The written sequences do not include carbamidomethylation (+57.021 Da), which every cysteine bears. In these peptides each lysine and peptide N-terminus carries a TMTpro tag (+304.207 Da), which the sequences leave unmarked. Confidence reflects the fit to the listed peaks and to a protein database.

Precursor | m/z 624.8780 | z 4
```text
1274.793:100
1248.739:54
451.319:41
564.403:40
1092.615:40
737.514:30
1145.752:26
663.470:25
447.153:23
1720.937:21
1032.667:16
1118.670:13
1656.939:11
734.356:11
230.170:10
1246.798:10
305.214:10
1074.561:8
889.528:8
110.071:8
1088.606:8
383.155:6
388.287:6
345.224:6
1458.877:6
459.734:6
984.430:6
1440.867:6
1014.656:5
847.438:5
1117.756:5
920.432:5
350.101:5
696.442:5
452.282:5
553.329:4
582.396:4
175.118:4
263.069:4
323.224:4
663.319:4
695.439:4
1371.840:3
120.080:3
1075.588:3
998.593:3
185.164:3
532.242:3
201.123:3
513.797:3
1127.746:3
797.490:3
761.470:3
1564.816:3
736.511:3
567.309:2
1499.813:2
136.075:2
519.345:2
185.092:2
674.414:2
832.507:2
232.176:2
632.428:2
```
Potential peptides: {"KPPTLEPSM[+15.9949]DIVLK": "99%"}
Modified residues: oxidation on M9
Molecular formula: C95[13C]21H197N19[15N]6O31S
Theoretical neutral mass: 2495.4855 Da
Intensity explained: 66%
Cleavages seen: 10 of 13
From protein: Ribosome-binding protein 1 (Rrbp1, Q99PL5)
Position in protein: 1299-1312
Peak labels:
  1274.793 b6+
  1248.739 parent++
  451.319 y1+
  564.403 y2+
  737.514 b1+
  1145.752 b5+
  663.470 y3+
  447.153 internal PSM[+15.9949]D
  1720.937 b10+
  1032.667 b4+
  1656.939 b10-CH4SO+
  1246.798 a6+
  305.214 cleaved tag
  1458.877 b8+
  1440.867 b8-H2O+
  1014.656 b4-H2O+
  1117.756 a5+
  350.101 internal SM[+15.9949]D
  263.069 internal M[+15.9949]D
  1371.840 b7+
  1127.746 b5-H2O+
  185.092 internal PS

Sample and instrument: Sample origin: Mus musculus. Proteolysis was carried out with trypsin. Measured on Orbitrap Fusion Lumos.